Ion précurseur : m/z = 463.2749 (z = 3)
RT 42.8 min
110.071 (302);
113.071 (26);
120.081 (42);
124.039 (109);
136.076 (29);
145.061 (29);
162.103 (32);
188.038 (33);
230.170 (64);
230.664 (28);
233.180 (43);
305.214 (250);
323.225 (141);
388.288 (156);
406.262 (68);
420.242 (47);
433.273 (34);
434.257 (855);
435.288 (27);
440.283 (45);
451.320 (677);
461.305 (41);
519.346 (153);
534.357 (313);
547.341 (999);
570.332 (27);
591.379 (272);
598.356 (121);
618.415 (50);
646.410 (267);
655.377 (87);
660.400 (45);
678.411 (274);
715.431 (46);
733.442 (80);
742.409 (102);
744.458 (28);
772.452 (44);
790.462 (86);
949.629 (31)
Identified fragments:
y1 451.320
y2 598.356
y3 655.377
y4 742.409
b1 434.257
b2 547.341
b3 646.410
b4 733.442
b5 790.462
y2-CH4SO 534.357
y3-CH4SO 591.379
y4-CH4SO 678.411
b4-H2O 715.431
b5-H2O 772.452
a1 406.262
a2 519.346
a3 618.415
internal-SG 145.061
tag ion 305.214
Leading candidate: [+304.2071]-EIVSGM[+15.9949]K[+304.2071] [99%]
Mods: a TMTpro tag on the N-terminus, oxidation on M6 and a TMTpro tag on K7
Mass error: -0.7 ppm
Cleavages seen: 6 of 6

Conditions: Taxonomy: Rattus norvegicus. Conditions of this sample: material: hippocampus; time: aged (70 weeks old at start); tmt mix: ethanol gavage and water gavage rats; fraction: 6. Digestion of the proteins employed trypsin. Source instrument: Q Exactive HF.